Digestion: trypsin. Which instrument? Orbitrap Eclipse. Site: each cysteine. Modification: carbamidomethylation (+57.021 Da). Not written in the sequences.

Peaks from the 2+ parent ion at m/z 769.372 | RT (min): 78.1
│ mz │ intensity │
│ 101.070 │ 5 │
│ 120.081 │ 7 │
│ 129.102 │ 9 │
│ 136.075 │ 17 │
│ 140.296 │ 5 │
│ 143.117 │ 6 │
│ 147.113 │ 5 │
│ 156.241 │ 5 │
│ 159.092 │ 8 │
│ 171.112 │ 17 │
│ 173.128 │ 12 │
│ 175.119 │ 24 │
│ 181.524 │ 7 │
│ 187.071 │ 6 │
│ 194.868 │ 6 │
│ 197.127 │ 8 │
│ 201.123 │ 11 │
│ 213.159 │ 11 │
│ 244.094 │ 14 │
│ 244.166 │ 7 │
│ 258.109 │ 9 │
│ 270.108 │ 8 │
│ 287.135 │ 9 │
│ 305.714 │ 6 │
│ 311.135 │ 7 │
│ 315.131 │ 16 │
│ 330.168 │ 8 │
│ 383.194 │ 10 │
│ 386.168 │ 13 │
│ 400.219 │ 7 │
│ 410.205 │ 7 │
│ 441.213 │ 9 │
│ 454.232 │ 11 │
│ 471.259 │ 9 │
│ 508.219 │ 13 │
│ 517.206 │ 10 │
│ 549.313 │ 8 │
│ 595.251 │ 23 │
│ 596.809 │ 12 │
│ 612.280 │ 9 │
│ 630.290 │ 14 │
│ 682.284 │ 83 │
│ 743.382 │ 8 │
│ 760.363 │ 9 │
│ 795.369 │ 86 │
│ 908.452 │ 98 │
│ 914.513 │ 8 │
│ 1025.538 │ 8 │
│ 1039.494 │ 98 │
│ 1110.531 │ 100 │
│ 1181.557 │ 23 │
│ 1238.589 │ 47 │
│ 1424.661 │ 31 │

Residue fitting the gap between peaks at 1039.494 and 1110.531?
Observed 71.037, residue mass 71.037, matched to alanine (A).

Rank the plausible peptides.
IGEGAAMLLSSSMDR (99%)

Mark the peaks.
a2 = 143.117, b2 = 171.112, LS-CO internal = 173.128, y1 = 175.119, GE internal = 187.071, LS internal = 201.123, GEG internal = 244.094, EGA internal = 258.109, GEGA internal = 315.131, b5-H2O = 410.205, y4 = 508.219, y5 = 595.251, b7-H2O = 612.280, b7 = 630.290, y6 = 682.284, b8 = 743.382, p-H2O^2 = 760.363, y7 = 795.369, y8 = 908.452, y9 = 1039.494, y10 = 1110.531, y11 = 1181.557, y12 = 1238.589, y14 = 1424.661

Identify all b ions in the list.
b2, b7 and b8.

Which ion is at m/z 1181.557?
m/z 1181.557 represents y11, namely the last 11 residues (AAMLLSSSMDR), charge 1+.

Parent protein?
Pre-mRNA-processing factor 19 (TGME49_320210, A0A125YIX7), residues 488 to 502.

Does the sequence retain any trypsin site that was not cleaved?
No site was missed.